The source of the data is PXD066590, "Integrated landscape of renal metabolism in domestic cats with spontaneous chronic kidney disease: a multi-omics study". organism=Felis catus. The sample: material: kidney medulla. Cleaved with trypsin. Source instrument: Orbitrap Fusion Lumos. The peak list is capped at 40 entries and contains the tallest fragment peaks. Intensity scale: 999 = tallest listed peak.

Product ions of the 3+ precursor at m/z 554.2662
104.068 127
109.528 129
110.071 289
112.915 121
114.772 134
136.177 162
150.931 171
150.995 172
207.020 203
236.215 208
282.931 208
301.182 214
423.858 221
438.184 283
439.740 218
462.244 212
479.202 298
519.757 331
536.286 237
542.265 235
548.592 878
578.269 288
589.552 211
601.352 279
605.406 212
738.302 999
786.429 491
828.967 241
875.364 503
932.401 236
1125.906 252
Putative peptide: K[TMT6plex]NEANHC[Carbamidomethyl]VC[Carbamidomethyl]GSR - 60%; else [TMT6plex]-KNEANHC[Carbamidomethyl]VC[Carbamidomethyl]GSR - 25%
The site of the modification is ambiguous.
Measured neutral mass: 1659.777 Da
Matched peaks for the leading candidate:
m/z 738.302: y6
m/z 548.592: p-NH3 3+
m/z 875.364: y7
m/z 786.429: b5
m/z 479.202: y4
m/z 110.071: Imm-H
m/z 578.269: y5
m/z 438.184: y7 2+
m/z 601.352: b3
m/z 542.265: b7 2+
m/z 301.182: b3 2+
m/z 462.244: b6 2+